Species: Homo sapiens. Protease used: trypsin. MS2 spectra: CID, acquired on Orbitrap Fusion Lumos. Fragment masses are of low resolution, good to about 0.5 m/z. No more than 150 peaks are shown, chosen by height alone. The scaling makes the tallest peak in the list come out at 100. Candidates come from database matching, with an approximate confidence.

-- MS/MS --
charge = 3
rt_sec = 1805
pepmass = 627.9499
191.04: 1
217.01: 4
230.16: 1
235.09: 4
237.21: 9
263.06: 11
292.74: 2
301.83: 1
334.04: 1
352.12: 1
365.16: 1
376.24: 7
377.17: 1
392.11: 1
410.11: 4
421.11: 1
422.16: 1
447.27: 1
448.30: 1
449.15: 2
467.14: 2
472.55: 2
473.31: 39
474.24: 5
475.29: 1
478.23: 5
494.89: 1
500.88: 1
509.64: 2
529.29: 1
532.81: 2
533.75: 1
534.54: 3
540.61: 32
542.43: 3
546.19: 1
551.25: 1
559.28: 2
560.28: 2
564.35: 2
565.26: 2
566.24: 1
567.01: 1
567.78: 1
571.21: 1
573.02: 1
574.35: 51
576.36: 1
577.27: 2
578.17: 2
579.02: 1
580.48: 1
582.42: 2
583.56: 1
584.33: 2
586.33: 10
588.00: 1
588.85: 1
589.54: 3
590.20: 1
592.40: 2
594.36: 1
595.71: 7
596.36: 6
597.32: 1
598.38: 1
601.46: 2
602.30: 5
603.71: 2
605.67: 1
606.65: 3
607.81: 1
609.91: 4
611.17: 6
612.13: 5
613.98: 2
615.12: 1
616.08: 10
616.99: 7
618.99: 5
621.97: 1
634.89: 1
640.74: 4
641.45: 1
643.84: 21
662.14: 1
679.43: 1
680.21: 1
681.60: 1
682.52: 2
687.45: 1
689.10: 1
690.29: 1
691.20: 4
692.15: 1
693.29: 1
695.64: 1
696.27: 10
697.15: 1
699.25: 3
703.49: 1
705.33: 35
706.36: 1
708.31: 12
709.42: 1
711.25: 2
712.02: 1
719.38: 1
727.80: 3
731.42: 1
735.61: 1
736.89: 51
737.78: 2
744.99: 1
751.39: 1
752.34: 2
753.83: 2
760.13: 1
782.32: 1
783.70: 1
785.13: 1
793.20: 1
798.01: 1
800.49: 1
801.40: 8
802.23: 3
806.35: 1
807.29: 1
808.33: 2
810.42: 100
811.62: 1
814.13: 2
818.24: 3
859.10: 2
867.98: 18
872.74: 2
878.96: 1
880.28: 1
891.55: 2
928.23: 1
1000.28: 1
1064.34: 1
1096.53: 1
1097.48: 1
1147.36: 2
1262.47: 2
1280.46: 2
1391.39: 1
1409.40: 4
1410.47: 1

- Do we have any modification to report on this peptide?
  Yes, this peptide has a TMT 6/10/11-plex tag on K14.

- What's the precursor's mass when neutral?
  1880.828 Da, found by subtracting 1.00728 from the m/z and multiplying the difference by 3.

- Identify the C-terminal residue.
  The residue is lysine (K).

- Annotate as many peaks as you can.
  376.24: y1 +K[TMT6plex]
473.31: y2 +P
237.21: y2²⁺
602.30: y3 +E
478.23: y6²⁺ +HSE
586.33: y8²⁺ +SE
643.84: y9²⁺ +D
708.31: y10²⁺ +E
736.89: y11²⁺ +G
810.42: y12²⁺ +F
540.61: y12³⁺
867.98: y13²⁺ +D
263.06: b2 +FD
410.11: b3 +F
711.25: b6 +GED
532.81: b9²⁺ +SEH
640.74: b11²⁺ +SE
1409.40: b12 +E
705.33: b12²⁺
753.83: b13²⁺ +P
577.27: y8-H2O²⁺
699.25: y10-H2O²⁺
727.80: y11-H2O²⁺
449.15: b4-H2O
696.27: b12-H2O²⁺
235.09: a2
801.40: y5-NH3 or y12-H2O²⁺
377.17: y1 M+1
474.24: y2 M+1
1410.47: b12 M+1

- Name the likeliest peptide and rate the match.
  FDFGEDSEHSEEPK[TMT6plex] (very high)